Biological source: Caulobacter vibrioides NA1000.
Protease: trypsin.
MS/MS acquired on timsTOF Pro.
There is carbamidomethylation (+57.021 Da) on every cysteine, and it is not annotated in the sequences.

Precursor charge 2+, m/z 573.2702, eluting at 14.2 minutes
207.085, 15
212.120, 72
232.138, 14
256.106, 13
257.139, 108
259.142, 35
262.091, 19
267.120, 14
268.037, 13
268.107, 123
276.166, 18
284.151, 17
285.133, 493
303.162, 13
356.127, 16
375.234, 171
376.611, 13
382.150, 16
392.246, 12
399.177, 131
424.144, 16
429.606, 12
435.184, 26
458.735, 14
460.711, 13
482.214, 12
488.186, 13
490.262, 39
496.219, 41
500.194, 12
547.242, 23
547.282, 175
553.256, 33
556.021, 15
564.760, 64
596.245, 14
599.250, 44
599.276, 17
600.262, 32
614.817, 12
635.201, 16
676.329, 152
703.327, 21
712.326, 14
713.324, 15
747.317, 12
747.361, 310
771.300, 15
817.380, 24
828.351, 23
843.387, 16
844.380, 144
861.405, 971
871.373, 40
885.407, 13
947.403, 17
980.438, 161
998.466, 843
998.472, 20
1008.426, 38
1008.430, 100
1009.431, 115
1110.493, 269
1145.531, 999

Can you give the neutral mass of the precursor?
Neutral mass = 2 × (m/z − 1.00728) = 1144.526 Da.

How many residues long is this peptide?
Its length is 10 residues.

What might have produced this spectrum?
FHNAEGDVTR - 0.99

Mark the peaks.
1145.53 = p, 861.41 = y8, 998.47 = y9, 285.13 = b2, 747.36 = y7, 547.28 = y5, 375.23 = y3, 676.33 = y6, 844.38 = y8-NH3, 399.18 = b3, 257.14 = a2, 564.76 = p-NH3(2+), 599.25 = b5, 490.26 = y4, 259.14 = y2-NH3, 276.17 = y2, 382.15 = b3-NH3, 843.39 = y8-H2O, 771.30 = b7, 267.12 = b2-H2O

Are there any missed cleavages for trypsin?
Zero.